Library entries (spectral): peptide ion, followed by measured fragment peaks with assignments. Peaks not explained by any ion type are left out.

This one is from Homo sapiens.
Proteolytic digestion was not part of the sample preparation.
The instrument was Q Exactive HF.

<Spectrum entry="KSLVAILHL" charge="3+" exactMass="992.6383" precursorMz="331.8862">
<MZ>566.361 428.287 410.275 382.245 364.232 329.217 311.207 269.160 251.149 110.071 101.108 86.097 84.081 72.081</MZ>
<h>6 9 5 18 10 17 6 58 46 54 4 90 80 100</h>
<annotation>"y(5)" "b(4)" "b(4)-H2O" "y(3)" "y(3)-H2O" "b(3)" "b(3)-H2O" "y(2)" "y(2)-H2O" "imm(H)" "a(1)" "imm(L/I)" "imm(K-NH3)" "imm(V)"</annotation>
</Spectrum>
Confidence: 0.95

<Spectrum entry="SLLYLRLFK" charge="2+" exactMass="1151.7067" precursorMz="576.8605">
<MZ>952.599 839.509 746.447 676.449 314.204 294.179 277.154 201.123 173.128 147.112 136.075 130.086 129.102 120.081 86.097 84.081</MZ>
<h>28 36 4 11 6 4 7 48 100 10 17 11 15 17 74 16</h>
<annotation>"y(7)" "y(6)" "b(6)" "y(5)" "b(3)" "y(2)" "y(2)-NH3" "b(2)" "a(2)" "y(1)" "imm(Y)" "y(1)-NH3" "y(1)-H2O" "imm(F)" "imm(L/I)" "imm(K-NH3)"</annotation>
</Spectrum>
Confidence: 0.99

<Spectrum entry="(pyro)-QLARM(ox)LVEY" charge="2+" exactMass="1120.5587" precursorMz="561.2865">
<MZ>876.489 811.446 783.454 747.452 712.382 684.384 599.295 452.259 300.152 293.113 229.118 213.160 201.124 185.165 182.081 136.076 102.055 101.071 86.097 84.045</MZ>
<h>6 5 5 5 11 7 11 9 5 17 4 2 4 4 26 25 9 5 100 9</h>
<annotation>"b(8)-CH4SO" "b(7)" "a(7)" "b(7)-CH4SO" "b(6)" "a(6)" "b(5)" "b(4)" "b(5)++" "y(2)-H2O" "internal VE" "internal LV" "internal VE-CO" "internal LV-CO" "y(1)" "imm(Y)" "imm(E)" "imm(Q)" "imm(L/I)" "a(1)"</annotation>
</Spectrum>
Confidence: 0.99